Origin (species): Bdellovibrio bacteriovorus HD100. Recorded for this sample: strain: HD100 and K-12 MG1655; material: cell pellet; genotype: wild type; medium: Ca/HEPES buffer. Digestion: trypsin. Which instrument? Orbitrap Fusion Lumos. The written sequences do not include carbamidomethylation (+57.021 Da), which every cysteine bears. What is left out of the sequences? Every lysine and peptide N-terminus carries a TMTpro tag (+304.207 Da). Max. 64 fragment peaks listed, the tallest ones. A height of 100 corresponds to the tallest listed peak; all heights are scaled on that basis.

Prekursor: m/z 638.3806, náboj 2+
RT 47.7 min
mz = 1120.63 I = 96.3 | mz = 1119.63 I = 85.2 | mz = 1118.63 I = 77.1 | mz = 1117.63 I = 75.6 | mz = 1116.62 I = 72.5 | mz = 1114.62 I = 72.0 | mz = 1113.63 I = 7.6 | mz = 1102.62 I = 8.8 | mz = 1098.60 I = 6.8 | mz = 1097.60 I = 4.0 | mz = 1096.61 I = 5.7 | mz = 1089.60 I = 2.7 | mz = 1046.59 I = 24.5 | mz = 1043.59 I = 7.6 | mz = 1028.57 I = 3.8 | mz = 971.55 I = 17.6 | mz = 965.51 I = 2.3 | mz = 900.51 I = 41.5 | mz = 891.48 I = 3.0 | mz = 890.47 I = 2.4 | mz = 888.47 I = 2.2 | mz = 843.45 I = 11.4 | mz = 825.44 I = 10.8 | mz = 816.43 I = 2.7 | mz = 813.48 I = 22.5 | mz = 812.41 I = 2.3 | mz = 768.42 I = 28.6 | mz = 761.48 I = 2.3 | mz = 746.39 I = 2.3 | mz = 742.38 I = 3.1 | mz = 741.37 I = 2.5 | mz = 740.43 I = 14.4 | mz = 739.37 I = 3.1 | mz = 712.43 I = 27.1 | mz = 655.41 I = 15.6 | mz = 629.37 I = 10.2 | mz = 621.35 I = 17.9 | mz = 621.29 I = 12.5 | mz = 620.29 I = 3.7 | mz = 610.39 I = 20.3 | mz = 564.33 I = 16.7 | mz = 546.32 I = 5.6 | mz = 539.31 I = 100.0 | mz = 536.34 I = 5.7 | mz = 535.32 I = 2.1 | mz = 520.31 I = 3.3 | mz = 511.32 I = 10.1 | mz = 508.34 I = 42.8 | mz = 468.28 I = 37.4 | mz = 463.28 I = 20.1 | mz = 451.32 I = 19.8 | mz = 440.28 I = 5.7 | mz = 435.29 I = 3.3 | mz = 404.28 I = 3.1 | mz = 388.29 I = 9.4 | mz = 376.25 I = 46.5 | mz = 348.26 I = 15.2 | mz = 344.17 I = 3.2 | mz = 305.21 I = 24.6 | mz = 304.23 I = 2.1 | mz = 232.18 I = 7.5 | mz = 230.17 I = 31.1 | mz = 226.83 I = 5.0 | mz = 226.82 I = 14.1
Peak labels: y1 451.32, y2 508.34, y3 655.41, y4 712.43, y5 813.48, y6 900.51, b1 376.25, b2 463.28, b3 564.33, b4 621.35, b5 768.42, b6 825.44, b3-H2O 546.32, a1 348.26, a2 435.29, a3 536.34, a5 740.43, p-H2O++ 629.37, cleaved tag 305.21
Ranked matches:
#1 ASTGFGK, secure, 99%
Molecular formula: C45[13C]14H96N10[15N]4O16
Calculated mass: 1274.7480 Da
Precursor error: -1.0 ppm
Explained intensity: 31%
Bonds covered: 6 of 6
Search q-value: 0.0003
Protein match: Dipeptidyl anminopeptidase (Bd2519, Q6MK90)
Protein positions: 446-452